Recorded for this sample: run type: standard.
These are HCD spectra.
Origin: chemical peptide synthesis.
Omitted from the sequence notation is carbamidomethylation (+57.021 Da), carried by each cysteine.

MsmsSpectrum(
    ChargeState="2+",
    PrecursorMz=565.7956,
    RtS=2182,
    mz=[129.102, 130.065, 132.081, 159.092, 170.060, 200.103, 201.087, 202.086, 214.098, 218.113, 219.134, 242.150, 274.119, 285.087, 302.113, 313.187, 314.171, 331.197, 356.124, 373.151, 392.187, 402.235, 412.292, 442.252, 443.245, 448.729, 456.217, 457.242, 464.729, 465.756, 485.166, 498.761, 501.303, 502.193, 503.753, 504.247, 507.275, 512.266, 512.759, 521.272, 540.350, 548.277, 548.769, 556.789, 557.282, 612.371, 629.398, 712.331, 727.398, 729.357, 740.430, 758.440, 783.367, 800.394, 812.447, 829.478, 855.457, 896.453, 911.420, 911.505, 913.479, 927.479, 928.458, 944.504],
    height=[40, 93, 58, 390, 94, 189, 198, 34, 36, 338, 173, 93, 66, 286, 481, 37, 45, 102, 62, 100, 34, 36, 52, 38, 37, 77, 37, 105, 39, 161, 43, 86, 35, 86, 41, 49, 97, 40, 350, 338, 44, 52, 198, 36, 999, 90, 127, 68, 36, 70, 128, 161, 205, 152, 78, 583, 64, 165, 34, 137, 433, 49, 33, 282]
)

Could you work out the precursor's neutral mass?
Mass (neutral) 1129.577 Da, computed as (m/z − 1.00728) × 2.

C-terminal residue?
Alanine (A).

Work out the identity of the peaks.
{"218.113": "y2 +QA", "331.197": "y3 +L", "402.235": "y4 +A", "501.303": "y5 +V", "629.398": "y6 +K", "758.440": "y7 +E", "829.478": "y8 +A", "944.504": "y9 +D", "302.113": "b2 +WD", "373.151": "b3 +A", "502.193": "b4 +E", "729.357": "b6 +KV", "800.394": "b7 +A", "913.479": "b8 +L", "457.242": "b8++", "521.272": "b9++ +Q", "200.103": "y2-H2O", "201.087": "y2-NH3", "313.187": "y3-H2O", "314.171": "y3-NH3", "612.371": "y6-NH3", "740.430": "y7-H2O", "812.447": "y8-NH3", "927.479": "y9-NH3", "712.331": "b6-NH3", "783.367": "b7-NH3", "392.187": "b7-NH3++", "896.453": "b8-NH3", "448.729": "b8-NH3++", "512.266": "b9-H2O++", "512.759": "b9-NH3++", "274.119": "a2", "556.789": "parent-H2O++", "557.282": "parent-NH3++", "242.150": "int LQ", "412.292": "int KVAL", "159.092": "imm(W)"}

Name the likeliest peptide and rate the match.
WDAEKVALQA - 0.99

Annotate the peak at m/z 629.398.
The m/z 629.398 peak is y6, meaning the last 6 residues (KVALQA), charge 1+.

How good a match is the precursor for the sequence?
By calculation the m/z is 565.7957, which means an error of -0.1 ppm.

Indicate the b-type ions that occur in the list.
b2, b3, b4, b6, b7, b8 and b9.